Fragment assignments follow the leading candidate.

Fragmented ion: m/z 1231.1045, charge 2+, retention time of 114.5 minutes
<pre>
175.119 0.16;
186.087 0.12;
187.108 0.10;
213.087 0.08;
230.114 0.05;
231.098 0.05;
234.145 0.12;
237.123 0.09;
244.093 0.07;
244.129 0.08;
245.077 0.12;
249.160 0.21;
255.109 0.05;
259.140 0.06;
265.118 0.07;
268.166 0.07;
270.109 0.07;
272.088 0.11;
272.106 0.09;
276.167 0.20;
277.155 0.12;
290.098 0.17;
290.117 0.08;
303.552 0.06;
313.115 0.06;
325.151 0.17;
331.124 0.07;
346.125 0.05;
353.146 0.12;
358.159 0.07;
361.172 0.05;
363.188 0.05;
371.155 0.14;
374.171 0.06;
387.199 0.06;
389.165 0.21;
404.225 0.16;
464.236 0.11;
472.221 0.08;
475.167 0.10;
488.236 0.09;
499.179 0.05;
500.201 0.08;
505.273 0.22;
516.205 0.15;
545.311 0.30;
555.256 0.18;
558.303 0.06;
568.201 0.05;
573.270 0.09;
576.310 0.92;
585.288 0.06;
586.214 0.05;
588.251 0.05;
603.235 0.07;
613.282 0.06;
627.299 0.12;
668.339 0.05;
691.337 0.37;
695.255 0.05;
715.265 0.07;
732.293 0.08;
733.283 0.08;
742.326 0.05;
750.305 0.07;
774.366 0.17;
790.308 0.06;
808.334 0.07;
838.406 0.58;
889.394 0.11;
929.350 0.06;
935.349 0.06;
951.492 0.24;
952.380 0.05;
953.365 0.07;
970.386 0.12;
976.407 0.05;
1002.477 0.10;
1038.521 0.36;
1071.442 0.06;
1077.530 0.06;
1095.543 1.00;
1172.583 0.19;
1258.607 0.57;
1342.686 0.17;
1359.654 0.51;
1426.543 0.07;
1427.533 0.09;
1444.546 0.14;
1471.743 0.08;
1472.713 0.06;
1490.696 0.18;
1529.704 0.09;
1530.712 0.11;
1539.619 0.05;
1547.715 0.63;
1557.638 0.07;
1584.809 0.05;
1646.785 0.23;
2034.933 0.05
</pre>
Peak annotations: 234.145 [y2], 249.160 [a2], 277.155 [b2], 363.188 [y3], 464.236 [y4], 627.299 [y5], 774.366 [y6], 889.394 [y7], 1002.477 [y8], 1172.583 [y10], 1342.686 [y12], 1471.743 [y13], 1584.809 [y14]
Potential peptides:
1. YITPDGTELEGLGILDFYTESK (0.90)
Formula: C112H169N23O39
Monoisotopic mass: 2460.1948 Da
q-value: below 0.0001
Precursor neutral mass: 2460.194 Da
Order taken from the database: Y1-I2, T3-E8, G11-L12, G13-I14, S21-K22
Another precursor seems to contribute: NASNESFGYTEDEIVSSDVVGMTYGSLFDATQTR/3 at m/z 1230.89, with 175.119 [y1], 186.087 [b2], 276.167 [y2], 404.225 [y3], 505.273 [y4], 516.205 [b5], 576.310 [y5], 603.235 [b6], 691.337 [y6], 750.305 [b7], 838.406 [y7], 951.492 [y8], 970.386 [b9], 1038.521 [y9], 1071.442 [b10], 1095.543 [y10], 1258.607 [y11], 1359.654 [y12], 1444.546 [b13], 1490.696 [y13], 1547.715 [y14], 1557.638 [b14], 1646.785 [y15], 2034.933 [y19]

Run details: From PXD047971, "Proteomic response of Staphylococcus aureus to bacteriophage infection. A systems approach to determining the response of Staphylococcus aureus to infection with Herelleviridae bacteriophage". This sample is of Staphylococcus aureus origin. The sample: strain: SA191REV (sequence type 239); material: cells; medium: LB. The peptides result from digestion with trypsin. The mass spectrometer was Q Exactive HF.